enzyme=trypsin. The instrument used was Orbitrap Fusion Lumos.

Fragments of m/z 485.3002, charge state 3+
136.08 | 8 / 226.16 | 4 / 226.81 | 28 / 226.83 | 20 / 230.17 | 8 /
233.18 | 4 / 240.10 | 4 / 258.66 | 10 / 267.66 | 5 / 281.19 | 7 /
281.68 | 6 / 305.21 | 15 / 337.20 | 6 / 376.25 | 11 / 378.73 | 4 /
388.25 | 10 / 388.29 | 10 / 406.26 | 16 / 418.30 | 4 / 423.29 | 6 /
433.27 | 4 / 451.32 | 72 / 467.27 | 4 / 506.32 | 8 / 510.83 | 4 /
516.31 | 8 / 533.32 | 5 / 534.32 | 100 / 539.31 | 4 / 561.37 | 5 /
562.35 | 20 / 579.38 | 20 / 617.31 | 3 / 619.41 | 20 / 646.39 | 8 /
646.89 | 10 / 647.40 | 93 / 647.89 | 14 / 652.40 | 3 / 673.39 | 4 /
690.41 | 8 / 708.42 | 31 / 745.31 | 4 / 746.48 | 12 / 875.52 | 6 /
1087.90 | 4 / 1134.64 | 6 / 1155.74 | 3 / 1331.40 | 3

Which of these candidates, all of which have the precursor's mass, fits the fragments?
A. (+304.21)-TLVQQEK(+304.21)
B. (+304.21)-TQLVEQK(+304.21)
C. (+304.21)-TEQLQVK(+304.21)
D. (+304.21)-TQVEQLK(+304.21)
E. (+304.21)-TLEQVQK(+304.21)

Final answer: B, (+304.21)-TQLVEQK(+304.21).

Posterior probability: 0.99
Identified fragments: y1 at 451.32, y1²⁺ at 226.16, y2 at 579.38, y3 at 708.42, b1 at 406.26, b2 at 534.32, b3 at 647.40, b4 at 746.48, b5 at 875.52, y2-H2O at 561.37, y2-NH3 at 562.35, y2-NH3²⁺ at 281.68, y3-H2O at 690.41, b2-H2O at 516.31, a2 at 506.32, a3 at 619.41, whole tag at 305.21